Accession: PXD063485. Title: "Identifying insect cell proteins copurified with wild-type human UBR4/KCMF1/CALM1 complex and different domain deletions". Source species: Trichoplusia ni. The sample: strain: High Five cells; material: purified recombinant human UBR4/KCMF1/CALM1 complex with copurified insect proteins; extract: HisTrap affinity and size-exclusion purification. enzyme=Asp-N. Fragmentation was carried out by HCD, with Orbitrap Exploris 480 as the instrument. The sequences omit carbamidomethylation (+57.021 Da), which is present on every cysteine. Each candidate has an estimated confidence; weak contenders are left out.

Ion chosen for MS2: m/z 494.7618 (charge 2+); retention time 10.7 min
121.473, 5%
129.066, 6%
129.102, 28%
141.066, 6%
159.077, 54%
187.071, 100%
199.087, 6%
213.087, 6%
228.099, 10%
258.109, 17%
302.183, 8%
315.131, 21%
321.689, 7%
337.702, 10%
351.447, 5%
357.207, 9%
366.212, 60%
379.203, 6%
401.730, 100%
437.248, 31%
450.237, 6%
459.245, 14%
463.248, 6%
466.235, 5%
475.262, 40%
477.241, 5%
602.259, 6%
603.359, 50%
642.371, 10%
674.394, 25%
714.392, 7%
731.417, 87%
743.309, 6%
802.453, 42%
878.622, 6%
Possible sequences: {"DAAGAKSRAAA": 0.99}
Mods: none; Molecular formula: C39H69N15O15; Explained intensity: 84%; Cleavages seen: 8 of 10; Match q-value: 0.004
Fragment matches: 129.066: AG internal, 159.077: a(2), 187.071: b(2), 258.109: b(3), 302.183: y(6) 2+, 315.131: b(4), 337.702: y(7) 2+, 357.207: y(8)-H2O 2+, 366.212: y(8) 2+, 379.203: b(8) 2+, 401.730: y(9) 2+, 437.248: y(10) 2+, 450.237: b(10) 2+, 475.262: y(5), 603.359: y(6), 674.394: y(7), 714.392: y(8)-NH3, 731.417: y(8), 802.453: y(9)